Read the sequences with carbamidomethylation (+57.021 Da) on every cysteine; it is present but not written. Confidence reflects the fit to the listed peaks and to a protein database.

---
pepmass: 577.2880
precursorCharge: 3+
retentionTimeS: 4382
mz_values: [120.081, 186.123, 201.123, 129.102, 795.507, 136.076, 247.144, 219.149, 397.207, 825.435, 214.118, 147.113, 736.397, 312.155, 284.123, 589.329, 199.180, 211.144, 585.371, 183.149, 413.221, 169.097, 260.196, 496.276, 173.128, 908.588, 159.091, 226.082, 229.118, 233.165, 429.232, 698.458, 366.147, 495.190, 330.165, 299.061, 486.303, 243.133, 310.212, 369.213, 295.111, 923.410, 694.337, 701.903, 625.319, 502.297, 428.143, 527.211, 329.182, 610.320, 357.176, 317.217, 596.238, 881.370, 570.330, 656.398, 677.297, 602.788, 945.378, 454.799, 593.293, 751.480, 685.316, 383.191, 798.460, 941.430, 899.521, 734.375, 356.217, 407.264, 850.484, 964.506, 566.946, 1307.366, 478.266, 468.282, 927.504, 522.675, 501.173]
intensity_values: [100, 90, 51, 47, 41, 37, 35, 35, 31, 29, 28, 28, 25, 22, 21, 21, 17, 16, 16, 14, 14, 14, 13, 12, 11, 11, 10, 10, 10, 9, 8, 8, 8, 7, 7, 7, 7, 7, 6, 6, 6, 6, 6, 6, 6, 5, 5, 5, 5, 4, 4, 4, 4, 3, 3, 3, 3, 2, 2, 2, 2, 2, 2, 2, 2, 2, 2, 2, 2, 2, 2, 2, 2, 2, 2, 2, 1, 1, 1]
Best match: M(ox)FAETVADIFSANGIK, 99%
Chemical formula: C77H120N18O25S
Theoretical neutral mass: 1728.8393 Da
Precursor error: +1.7 ppm
Share of listed intensity explained: 30%
Backbone bonds with an ion: 12 of 15
Order not shown by the fragments: M1-F2, V6-A7, A12-N13
Matched peaks: imm. F 120.081, y1-H2O 129.102, y1 147.113, y2 260.196, b2 295.111, internal ETV-H2O 312.155, y3 317.217, internal ETV 330.165, b3 366.147, b4 495.190, y5 502.297, y6 589.329, b5 596.238, b6-H2O 677.297, y7 736.397, b8 881.370, y9 964.506

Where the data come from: Enzyme used for proteolysis: trypsin. Instrument for these spectra: Q Exactive HF.